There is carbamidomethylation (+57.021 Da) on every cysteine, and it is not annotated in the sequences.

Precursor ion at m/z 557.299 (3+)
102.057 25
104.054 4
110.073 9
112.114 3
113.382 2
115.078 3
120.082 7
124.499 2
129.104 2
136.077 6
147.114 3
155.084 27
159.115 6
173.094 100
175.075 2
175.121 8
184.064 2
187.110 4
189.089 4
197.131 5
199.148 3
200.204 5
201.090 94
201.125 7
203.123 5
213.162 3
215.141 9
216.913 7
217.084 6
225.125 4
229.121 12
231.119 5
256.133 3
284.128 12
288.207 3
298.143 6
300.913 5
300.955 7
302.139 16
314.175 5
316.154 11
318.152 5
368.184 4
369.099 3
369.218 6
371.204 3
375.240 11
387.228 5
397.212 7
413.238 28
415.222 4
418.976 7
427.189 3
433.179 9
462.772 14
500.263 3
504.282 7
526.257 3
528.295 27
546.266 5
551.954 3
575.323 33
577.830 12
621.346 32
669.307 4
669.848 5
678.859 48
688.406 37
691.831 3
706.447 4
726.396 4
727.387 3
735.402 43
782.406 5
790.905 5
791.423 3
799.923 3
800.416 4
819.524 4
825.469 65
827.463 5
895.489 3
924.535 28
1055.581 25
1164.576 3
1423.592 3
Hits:
1) AELDSVMVHLAESLR [0.99]
Mods: none
Theoretical neutral mass: 1668.8505 Da
Matched intensity: 79%
Bonds covered: 14 of 14
From protein: Methionine--tRNA ligase (metG, A0AAW9JS14)
Location: 452-466
Taxon: Carnobacterium maltaromaticum
Precursor neutral mass: 1668.875 Da
Residues the ladder does not order: none
Fragment matches:
immonium E: 102.057
immonium M: 104.054
immonium H: 110.073
int SV-CO: 159.115
a2: 173.094
y1: 175.121
int SV: 187.110
int ES-CO: 189.089
b2: 201.090
int SL: 201.125
int VM-CO: 203.123
int ES: 217.084
int LD: 229.121
int VM: 231.119
int DSV-H2O: 284.128
y2: 288.207
int LDS-H2O: 298.143
int DSV: 302.139
b3: 314.175
int LDS: 316.154
int SVM: 318.152
y3: 375.240
y7^2+: 413.238
int LDSV: 415.222
int DSVM: 433.179
y8^2+: 462.772
y4: 504.282
y9^2+: 528.295
y5: 575.323
y10^2+: 577.830
y11^2+: 621.346
y12-H2O^2+: 669.848
y12^2+: 678.859
y6: 688.406
y13-H2O^2+: 726.396
y13^2+: 735.402
y14^2+: 799.923
y7: 825.469
y8: 924.535
y9: 1055.581

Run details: Experimental condition: material: bacterial cells; medium: meat simulation medium; time: exponential growth phase. The protease here was trypsin. Spectra from Q Exactive HF-X, fragmentation method HCD.